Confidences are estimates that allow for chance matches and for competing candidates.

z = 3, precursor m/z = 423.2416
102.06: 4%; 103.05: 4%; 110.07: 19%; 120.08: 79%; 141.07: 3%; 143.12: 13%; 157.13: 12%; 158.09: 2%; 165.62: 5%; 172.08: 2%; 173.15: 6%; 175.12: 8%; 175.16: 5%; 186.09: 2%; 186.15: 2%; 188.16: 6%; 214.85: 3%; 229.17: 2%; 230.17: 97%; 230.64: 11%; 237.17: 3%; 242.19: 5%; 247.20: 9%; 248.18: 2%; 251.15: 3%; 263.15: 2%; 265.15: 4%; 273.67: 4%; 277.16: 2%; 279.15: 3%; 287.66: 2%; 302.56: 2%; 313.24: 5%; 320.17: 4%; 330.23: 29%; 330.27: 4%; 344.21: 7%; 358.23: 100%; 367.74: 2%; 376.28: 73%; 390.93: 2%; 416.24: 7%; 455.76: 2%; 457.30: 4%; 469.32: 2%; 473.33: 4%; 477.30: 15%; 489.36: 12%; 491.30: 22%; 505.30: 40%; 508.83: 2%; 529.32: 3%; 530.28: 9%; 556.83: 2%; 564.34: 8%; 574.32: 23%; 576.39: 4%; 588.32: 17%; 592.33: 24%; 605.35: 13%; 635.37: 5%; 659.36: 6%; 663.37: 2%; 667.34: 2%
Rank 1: [+229.1629]-QFSANDK[+229.1629]
Estimated confidence: high
Runners-up: none close
Calculated monoisotopic mass: 1266.6974 Da
Precursor mass error: +4.4 ppm
Explained intensity: 71%
Cleavages seen: 6 of 6
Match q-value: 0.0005
Protein: Phosphoglucomutase-1 (Pgm1, Q9D0F9)
Location: 458-464
Order not shown by the fragments: none
Interpreted peaks:
102.06: 4% none; 103.05: 4% none; 110.07: 19% none; 120.08: 79% imm(F); 141.07: 3% none; 143.12: 13% none; 157.13: 12% none; 158.09: 2% int AN-CO; 165.62: 5% none; 172.08: 2% none; 173.15: 6% none; 175.12: 8% none; 175.16: 5% none; 186.09: 2% int AN; 186.15: 2% none; 188.16: 6% none; 214.85: 3% none; 229.17: 2% none; 230.17: 97% whole tag; 230.64: 11% none; 237.17: 3% none; 242.19: 5% none; 247.20: 9% none; 248.18: 2% none; 251.15: 3% none; 263.15: 2% none; 265.15: 4% none; 273.67: 4% none; 277.16: 2% none; 279.15: 3% none; 287.66: 2% none; 302.56: 2% none; 313.24: 5% none; 320.17: 4% none; 330.23: 29% a1; 330.27: 4% none; 344.21: 7% none; 358.23: 100% b1; 367.74: 2% none; 376.28: 73% y1; 390.93: 2% none; 416.24: 7% none; 455.76: 2% none; 457.30: 4% none; 469.32: 2% none; 473.33: 4% none; 477.30: 15% a2; 489.36: 12% none; 491.30: 22% y2; 505.30: 40% b2; 508.83: 2% none; 529.32: 3% none; 530.28: 9% none; 556.83: 2% none; 564.34: 8% a3; 574.32: 23% b3-H2O; 576.39: 4% none; 588.32: 17% y3-NH3; 592.33: 24% b3; 605.35: 13% y3; 635.37: 5% a4; 659.36: 6% y4-NH3; 663.37: 2% b4; 667.34: 2% none

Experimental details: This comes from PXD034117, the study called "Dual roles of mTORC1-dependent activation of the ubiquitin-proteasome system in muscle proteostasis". The sample material stems from Mus musculus. Sample details: material: skeletal muscle. The proteins had been digested by trypsin. MS instrument: Q Exactive HF.